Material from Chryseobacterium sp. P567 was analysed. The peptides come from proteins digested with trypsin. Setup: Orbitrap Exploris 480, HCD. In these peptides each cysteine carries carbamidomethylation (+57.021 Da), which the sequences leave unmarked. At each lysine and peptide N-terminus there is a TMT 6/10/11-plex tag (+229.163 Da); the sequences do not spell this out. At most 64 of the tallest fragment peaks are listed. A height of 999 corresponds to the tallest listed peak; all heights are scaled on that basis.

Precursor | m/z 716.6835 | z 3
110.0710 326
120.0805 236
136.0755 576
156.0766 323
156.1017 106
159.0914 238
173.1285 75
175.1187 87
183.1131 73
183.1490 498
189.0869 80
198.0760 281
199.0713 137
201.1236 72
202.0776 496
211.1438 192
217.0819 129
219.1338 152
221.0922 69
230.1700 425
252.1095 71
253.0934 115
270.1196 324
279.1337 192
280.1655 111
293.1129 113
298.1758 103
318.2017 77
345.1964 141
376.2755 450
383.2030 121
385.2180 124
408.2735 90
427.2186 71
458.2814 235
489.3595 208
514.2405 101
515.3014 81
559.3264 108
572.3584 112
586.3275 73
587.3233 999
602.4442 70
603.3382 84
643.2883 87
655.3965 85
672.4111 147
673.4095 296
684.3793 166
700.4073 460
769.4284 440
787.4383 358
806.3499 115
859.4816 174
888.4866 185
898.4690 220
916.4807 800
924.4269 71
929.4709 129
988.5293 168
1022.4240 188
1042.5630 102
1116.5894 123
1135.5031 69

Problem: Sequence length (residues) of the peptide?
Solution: 16 residues long.

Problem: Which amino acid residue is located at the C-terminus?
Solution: Histidine [H].

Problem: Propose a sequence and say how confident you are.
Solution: DLEISEPLSEYEMLNH, 99%

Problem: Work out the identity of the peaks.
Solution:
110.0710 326 imm H
120.0805 236 none
136.0755 576 imm Y
156.0766 323 y(1)
156.1017 106 none
159.0914 238 none
173.1285 75 int(IS-CO)
175.1187 87 none
183.1131 73 int(IS-H2O)
183.1490 498 int(PL-CO)
189.0869 80 int(SE-CO)
198.0760 281 none
199.0713 137 int(SE-H2O)
201.1236 72 int(IS)
202.0776 496 none
211.1438 192 int(PL)
217.0819 129 int(SE)
219.1338 152 none
221.0922 69 none
230.1700 425 whole tag
252.1095 71 y(2)-H2O
253.0934 115 y(2)-NH3
270.1196 324 y(2)
279.1337 192 none
280.1655 111 int(PLS-H2O)
293.1129 113 int(EY)
298.1758 103 int(PLS)
318.2017 77 none
345.1964 141 b(1)
376.2755 450 none
383.2030 121 y(3)
385.2180 124 none
408.2735 90 none
427.2186 71 int(ISEP)
458.2814 235 b(2)
489.3595 208 none
514.2405 101 y(4)
515.3014 81 none
559.3264 108 a(3)
572.3584 112 none
586.3275 73 none
587.3233 999 b(3)
602.4442 70 none
603.3382 84 none
643.2883 87 y(5)
655.3965 85 none
672.4111 147 a(4)
673.4095 296 none
684.3793 166 none
700.4073 460 b(4)
769.4284 440 b(5)-H2O
787.4383 358 b(5)
806.3499 115 y(6)
859.4816 174 none
888.4866 185 a(6)
898.4690 220 b(6)-H2O
916.4807 800 b(6)
924.4269 71 none
929.4709 129 none
988.5293 168 none
1022.4240 188 y(8)
1042.5630 102 none
1116.5894 123 none
1135.5031 69 y(9)

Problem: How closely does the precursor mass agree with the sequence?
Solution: m/z (calc) = 716.6838; error = -0.4 ppm.

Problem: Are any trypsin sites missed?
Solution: Zero missed sites.